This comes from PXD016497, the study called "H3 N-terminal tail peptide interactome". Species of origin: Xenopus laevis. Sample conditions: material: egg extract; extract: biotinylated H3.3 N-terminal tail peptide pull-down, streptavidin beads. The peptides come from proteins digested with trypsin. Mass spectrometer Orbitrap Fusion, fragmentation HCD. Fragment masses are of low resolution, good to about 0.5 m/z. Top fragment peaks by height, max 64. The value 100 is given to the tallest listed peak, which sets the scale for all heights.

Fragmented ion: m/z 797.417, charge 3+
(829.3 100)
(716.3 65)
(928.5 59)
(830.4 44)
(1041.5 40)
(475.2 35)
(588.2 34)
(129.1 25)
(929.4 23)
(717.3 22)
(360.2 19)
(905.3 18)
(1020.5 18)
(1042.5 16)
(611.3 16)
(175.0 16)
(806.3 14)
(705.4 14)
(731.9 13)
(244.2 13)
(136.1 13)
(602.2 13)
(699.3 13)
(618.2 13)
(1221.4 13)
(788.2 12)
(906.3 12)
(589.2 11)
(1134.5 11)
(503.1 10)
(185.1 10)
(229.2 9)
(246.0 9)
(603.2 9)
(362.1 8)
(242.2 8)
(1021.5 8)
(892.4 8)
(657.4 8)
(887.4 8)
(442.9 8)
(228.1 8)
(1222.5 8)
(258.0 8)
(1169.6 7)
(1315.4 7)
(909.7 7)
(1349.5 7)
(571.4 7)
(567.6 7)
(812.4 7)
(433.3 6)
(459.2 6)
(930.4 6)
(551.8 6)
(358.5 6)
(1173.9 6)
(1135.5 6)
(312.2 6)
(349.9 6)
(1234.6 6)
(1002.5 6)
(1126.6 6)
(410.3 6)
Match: KQVFDSTVDNSQLVLQIDNAR
Est. probability: 0.99
Elemental formula: C102H168N30O36; Theoretical neutral mass: 2389.2238 Da; Bonds covered: 18 of 20; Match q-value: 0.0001; Residues whose order the peaks leave open: K1-Q2, V3-F4
Explained peaks: y1 +R (175.0); y2 +A (246.0); y3 +N (360.2); y4 +D (475.2); y5 +I (588.2); y6 +Q (716.3); y6²⁺ (358.5); y7 +L (829.3); y8 +V (928.5); y9 +L (1041.5); y10 +Q (1169.6); b2²⁺ +KQ (129.1); b4 +VF (503.1); b5 +D (618.2); b6 +S (705.4); b7 +T (806.3); b8 +V (905.3); b9 +D (1020.5); b10 +N (1134.5); b10²⁺ (567.6); b11 +S (1221.4); b11²⁺ (611.3); b12 +Q (1349.5); b13²⁺ +L (731.9); y2-H2O (228.1); y6-NH3 (699.3); y7-NH3 (812.4); b7-H2O (788.2); b9-H2O (1002.5); b11-H2O²⁺ (602.2); a2 or y2-NH3 (229.2); y5 13C (589.2); y6 13C (717.3); y7 13C (830.4); b8 13C (906.3); y8 13C (929.4); b9 13C (1021.5); y9 13C (1042.5); b10 13C (1135.5); b11 13C (1222.5)